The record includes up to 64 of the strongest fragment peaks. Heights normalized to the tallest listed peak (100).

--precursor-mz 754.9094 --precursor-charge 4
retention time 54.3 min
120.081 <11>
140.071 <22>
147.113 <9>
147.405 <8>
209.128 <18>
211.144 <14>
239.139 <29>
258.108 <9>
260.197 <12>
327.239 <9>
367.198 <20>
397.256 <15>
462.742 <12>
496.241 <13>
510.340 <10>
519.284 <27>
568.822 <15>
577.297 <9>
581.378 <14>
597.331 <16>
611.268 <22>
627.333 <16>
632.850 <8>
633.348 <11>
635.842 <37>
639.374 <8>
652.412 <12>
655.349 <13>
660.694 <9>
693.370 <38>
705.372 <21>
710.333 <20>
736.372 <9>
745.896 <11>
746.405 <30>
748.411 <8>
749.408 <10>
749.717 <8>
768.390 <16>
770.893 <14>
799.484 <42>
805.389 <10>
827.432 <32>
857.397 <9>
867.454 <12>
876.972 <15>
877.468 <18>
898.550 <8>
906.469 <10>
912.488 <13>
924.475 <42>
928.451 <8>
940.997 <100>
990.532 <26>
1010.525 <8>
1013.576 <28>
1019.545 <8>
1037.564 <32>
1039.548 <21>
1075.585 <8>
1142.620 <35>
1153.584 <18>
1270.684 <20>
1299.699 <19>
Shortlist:
1. TPQIEQAVGIVGAVIMPHNMYLHSALVK (confidence 0.90)
Elemental formula: C136H222N36O37S2
Calculated mass: 3015.6038 Da
Matched intensity: 33%
Peak labels: 941.00: y17++, 924.48: b9, 827.43: y14++, 1037.56: b10, 990.53: y18++, 705.37: y12++, 877.47: y15++ iso1, 768.39: b7, 876.97: y15++, 770.89: y13++, 912.49: y16++, 867.45: b8, 906.47: b9-H2O, 660.69: y18+++, 147.11: y1, 1075.59: y20++, 1019.55: b10-H2O

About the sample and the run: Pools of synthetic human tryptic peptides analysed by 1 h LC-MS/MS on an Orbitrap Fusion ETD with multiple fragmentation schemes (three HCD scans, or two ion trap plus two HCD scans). Experimental condition: run type: standard. Fragmentation = HCD. The peptides are synthetic standards.